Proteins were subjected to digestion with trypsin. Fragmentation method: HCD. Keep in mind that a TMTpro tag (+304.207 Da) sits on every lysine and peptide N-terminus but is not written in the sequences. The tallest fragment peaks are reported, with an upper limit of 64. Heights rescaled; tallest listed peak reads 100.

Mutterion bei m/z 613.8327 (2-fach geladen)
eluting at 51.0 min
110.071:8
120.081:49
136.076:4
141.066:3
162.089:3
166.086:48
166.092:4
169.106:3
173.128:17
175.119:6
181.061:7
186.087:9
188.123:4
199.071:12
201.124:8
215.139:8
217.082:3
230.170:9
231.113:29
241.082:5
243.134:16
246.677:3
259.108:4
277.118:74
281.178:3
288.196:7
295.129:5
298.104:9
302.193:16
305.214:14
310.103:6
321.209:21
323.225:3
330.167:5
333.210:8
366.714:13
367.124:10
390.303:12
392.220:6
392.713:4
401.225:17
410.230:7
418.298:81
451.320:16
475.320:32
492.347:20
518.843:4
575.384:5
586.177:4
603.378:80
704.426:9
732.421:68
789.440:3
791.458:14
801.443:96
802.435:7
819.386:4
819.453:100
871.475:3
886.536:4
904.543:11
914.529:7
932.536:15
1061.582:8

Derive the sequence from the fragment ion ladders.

Precursor (2+) at m/z 613.8327: neutral mass 1225.651 Da.

Series: b; read from: N-terminus; start: a proton (1.007):
b1 418.298: +417.291 = L/I with the terminal +304.21
b2 475.320: +57.022 = G
b3 603.378: +128.058 = Q
b4 732.421: +129.043 = E
b5 819.453: +87.032 = S
b6 932.536: +113.083 = L/I
b7 1061.582: +129.046 = E
Last b -> MH+ - H2O (whole peptide): 147.07 = F

matched_peptide = IGQESLEF; calculated_mass = 1225.652 Da. The masses do not tell L from I, so that choice is not read from the ladders.

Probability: 0.99
Identified fragments:
ion	m/z
b5	819.45
b5-H2O	801.44
b1	418.30
b3	603.38
y2-H2O	277.12
b4	732.42
imm(F)	120.08
y1	166.09
b2	475.32
internal SL-CO	173.13
internal LE	243.13
b6	932.54
whole tag	305.21
a5	791.46
internal ES-H2O	199.07
a1	390.30
a6	904.54
internal GQ	186.09
a4	704.43
internal SL	201.12
internal LE-CO	215.14
b7	1061.58
b6-H2O	914.53
internal ESL	330.17
y2	295.13
a3	575.38
internal ES	217.08